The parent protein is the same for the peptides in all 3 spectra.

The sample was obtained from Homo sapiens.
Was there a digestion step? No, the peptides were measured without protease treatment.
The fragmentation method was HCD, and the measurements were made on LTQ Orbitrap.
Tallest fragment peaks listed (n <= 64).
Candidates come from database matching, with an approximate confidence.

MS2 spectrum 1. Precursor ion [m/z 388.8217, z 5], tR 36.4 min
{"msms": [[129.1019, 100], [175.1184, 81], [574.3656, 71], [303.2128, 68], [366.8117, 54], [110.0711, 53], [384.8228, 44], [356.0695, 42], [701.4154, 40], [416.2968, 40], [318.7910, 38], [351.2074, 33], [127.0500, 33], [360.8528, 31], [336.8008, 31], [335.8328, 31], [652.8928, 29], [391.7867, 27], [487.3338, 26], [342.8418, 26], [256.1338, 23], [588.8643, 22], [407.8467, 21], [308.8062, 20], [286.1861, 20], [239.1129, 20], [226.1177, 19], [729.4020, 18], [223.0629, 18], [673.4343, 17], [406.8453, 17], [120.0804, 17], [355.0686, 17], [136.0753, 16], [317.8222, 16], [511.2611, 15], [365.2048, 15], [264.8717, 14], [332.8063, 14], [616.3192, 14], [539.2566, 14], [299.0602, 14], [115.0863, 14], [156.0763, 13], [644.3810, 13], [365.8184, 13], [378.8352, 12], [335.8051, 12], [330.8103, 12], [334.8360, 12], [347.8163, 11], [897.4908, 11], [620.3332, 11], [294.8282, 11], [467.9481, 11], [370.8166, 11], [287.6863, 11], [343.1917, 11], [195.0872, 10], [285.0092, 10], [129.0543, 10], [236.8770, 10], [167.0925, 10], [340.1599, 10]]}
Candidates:
1) GDKTHPQFRSIVSALKR, near certain
Peak assignments:
175.1184,y1
303.2128,y2
416.2968,y3
487.3338,y4
574.3656,y5
287.6863,y5++
673.4343,y6
588.8643,y10++
652.8928,y11++
701.4154,y12++
467.9481,y12+++
539.2566,b5
286.1861,y2-NH3
644.3810,y11-NH3++
511.2611,a5
616.3192,internal PQFRS
729.4020,internal PQFRSI
110.0711,immonium H
120.0804,immonium F

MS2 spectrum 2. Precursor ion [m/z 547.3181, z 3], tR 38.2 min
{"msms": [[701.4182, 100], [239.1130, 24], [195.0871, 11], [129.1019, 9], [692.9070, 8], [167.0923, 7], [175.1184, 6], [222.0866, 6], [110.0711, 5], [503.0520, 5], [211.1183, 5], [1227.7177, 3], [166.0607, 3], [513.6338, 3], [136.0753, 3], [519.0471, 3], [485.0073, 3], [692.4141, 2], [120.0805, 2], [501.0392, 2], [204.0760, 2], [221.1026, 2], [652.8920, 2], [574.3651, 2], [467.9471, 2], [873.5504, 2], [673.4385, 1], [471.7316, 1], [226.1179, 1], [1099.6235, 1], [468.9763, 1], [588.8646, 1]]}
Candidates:
1) THPQFRSIVSALKR, near certain
Peak assignments:
175.1184,y1
574.3651,y5
673.4385,y6
873.5504,y8
588.8646,y10++
652.8920,y11++
701.4182,y12++
467.9471,y12+++
513.6338,y13+++
239.1130,b2
692.4141,y12-H2O++
692.9070,y12-NH3++
221.1026,b2-H2O
211.1183,a2
226.1179,internal PQ
110.0711,immonium H
120.0805,immonium F

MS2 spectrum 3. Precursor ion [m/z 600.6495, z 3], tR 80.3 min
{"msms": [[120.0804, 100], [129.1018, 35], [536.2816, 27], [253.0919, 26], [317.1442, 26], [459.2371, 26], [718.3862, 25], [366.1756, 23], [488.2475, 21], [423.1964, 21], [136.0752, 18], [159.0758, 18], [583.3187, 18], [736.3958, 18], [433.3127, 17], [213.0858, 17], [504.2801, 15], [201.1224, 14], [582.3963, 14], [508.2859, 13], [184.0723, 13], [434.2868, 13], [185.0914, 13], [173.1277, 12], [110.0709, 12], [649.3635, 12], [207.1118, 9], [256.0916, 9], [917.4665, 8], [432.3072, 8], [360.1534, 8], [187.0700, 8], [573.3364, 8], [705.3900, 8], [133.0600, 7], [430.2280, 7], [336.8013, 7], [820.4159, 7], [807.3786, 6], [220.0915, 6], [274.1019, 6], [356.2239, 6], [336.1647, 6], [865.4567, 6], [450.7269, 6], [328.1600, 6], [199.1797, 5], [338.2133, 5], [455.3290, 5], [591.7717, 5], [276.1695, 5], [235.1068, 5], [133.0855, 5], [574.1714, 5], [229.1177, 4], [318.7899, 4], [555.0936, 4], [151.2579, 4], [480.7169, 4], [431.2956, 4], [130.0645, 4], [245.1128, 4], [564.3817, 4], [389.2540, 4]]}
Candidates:
1) DHIGIISFPDFKIPSN, near certain
Peak assignments:
133.0600,y1
220.0915,y2
317.1442,y3
430.2280,y4
705.3900,y6
820.4159,y7
917.4665,y8
459.2371,y8++
253.0919,b2
366.1756,b3
423.1964,b4
536.2816,b5
649.3635,b6
736.3958,b7
450.7269,y8-NH3++
718.3862,b7-H2O
865.4567,b8-H2O
508.2859,a5
173.1277,internal IS-CO
185.0914,internal PS
201.1224,internal IS
207.1118,internal SF-CO
213.0858,internal PD
235.1068,internal SF
276.1695,internal FK
360.1534,internal FPD
389.2540,internal FKI
488.2475,internal PDFK
504.2801,internal DFKI
110.0709,immonium H
120.0804,immonium F

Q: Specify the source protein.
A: Complement C5 (C5, P01031).